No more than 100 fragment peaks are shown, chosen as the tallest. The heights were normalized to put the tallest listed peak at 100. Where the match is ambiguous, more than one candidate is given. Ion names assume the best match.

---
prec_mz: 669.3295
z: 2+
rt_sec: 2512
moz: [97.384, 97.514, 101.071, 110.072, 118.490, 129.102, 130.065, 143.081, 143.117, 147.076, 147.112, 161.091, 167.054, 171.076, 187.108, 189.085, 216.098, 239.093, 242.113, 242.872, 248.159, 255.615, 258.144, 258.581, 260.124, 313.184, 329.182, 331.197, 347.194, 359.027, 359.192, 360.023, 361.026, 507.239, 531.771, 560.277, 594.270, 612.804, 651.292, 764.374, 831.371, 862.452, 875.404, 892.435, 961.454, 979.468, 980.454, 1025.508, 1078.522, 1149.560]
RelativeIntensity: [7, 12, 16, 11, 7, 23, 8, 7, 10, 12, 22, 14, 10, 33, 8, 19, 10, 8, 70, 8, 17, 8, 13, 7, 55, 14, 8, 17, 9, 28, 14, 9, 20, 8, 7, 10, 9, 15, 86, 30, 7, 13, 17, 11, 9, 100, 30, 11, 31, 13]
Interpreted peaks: 147.112 y1 +K; 248.159 y2 +T; 507.239 y5 +SGD; 594.270 y6 +S; 651.292 y7 +G; 764.374 y8 +I; 892.435 y9 +Q; 979.468 y10 +S; 1078.522 y11 +V; 1149.560 y12 +A; 189.085 b2 +TS; 260.124 b3 +A; 359.192 b4 +V; 129.102 y1-H2O; 875.404 y9-NH3; 961.454 y10-H2O; 171.076 b2-H2O; 242.113 b3-H2O; 161.091 a2; 331.197 a4; 187.108 internal-VS; 216.098 internal-SQ; 258.144 internal-SAV; 329.182 internal-SQI; 101.071 imm(Q)
Proposed peptide: TSAVSQIGSSGDTK
Posterior probability: 99%
Modified residues: none | Chemical formula: C53H92N16O24 | Monoisotopic mass: 1336.6470 Da | Error: -1.9 ppm | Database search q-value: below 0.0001

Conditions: The origin of the sample is Arabidopsis thaliana. The study asks which proteins are near the Arabidopsis FRIENDLY (FMT) protein during translation, using TurboID proximity labelling. Seedlings expressing Turbo-FMT or the Turbo-YFP control were labelled with biotin, with or without prior cycloheximide to block translation. Biotinylated proteins were purified and identified by LC-MS/MS. Sample details: material: seedlings; time: 8 days growth, 6 h biotin labelling; medium: liquid medium; extract: streptavidin-purified biotinylated proteins, on-bead trypsin digest. Digestion was done with trypsin. What were the spectra measured on? Q Exactive Plus.